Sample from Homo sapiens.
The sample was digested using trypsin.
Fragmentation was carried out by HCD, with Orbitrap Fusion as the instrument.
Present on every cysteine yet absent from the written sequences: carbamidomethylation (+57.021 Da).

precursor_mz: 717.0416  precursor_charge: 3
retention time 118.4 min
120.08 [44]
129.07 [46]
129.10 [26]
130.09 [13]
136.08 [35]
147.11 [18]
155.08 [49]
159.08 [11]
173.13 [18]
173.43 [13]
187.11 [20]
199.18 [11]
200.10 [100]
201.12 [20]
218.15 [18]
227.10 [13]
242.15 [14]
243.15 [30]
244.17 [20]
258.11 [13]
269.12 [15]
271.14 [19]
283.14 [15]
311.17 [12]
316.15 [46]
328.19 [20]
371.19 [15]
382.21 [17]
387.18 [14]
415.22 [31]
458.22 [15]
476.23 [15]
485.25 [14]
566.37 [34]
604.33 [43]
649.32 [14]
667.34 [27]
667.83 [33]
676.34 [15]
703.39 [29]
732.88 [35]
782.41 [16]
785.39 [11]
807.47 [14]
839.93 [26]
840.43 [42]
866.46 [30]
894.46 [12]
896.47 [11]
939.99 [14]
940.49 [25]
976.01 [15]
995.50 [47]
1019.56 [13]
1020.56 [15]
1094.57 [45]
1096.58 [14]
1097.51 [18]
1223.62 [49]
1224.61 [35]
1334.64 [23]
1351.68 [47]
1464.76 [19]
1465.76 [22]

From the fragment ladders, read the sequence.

Precursor at m/z 717.0416 and 3+, hence neutral mass 2148.103 Da.

Reading from the C-terminal end, the y series starts at water plus a proton (19.018):
y1 147.11: +128.09 = K
y2 218.15: +71.04 = A
y4 476.23: +258.08 = a gap consistent with E + E
y5 604.33: +128.10 = K
y6 703.39: +99.06 = V
y7 866.46: +163.07 = Y
y8 995.50: +129.04 = E
y9 1094.57: +99.07 = V
y10 1223.62: +129.05 = E
y11 1351.68: +128.06 = Q
y12 1464.76: +113.08 = L/I
Final y -> MH+: 684.35 = a gap that this step does not resolve

b series, read from the N-terminus, starting from a proton (1.007):
b 129.07: +128.06 = tentatively Q, or A + G, order unknown
b 200.10: +71.03 = A
b 271.14: +71.04 = A

Across the two ladders, b 271.14 to the complement of y 1464.76: 414.22 = a gap that this step does not resolve

What the steps support is <gap 128.06>AA<gap 414.22>LQEVEYVK<gap 258.08>AK; they leave the rest open. L is written for L/I.

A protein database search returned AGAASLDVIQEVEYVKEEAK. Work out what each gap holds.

Gap 128.06 -> AG (128.059)
Gap 414.22 -> SLDV (414.211)
Gap 258.08 -> EE (258.085)
Calculated mass 2148.095 Da; observed 2148.103 Da.

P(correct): 99%
Explained peaks: y1 = 147.11; y2 = 218.15; y4 = 476.23; y5 = 604.33; y6 = 703.39; y7 = 866.46; y8 = 995.50; y9 = 1094.57; y10 = 1223.62; y11 = 1351.68; y11 2+ = 676.34; y12 = 1464.76; y12 2+ = 732.88; y13 2+ = 782.41; y14 2+ = 839.93; y15 2+ = 896.47; y16 2+ = 939.99; b2 = 129.07; b3 = 200.10; b4 = 271.14; y1-H2O = 129.10; y1-NH3 = 130.09; y2-NH3 = 201.12; y4-H2O = 458.22; y11-NH3 = 1334.64; y11-NH3 2+ = 667.83; b8-H2O = 667.34; a4 = 243.15; int AS = 159.08; int IQ = 242.15; int QE = 258.11; int SLD = 316.15; int LDV = 328.19; int IQE = 371.19; int SLDV = 415.22; Y immonium = 136.08; y14 2+ M+1 = 840.43; y16 2+ M+1 = 940.49; y12 M+1 = 1465.76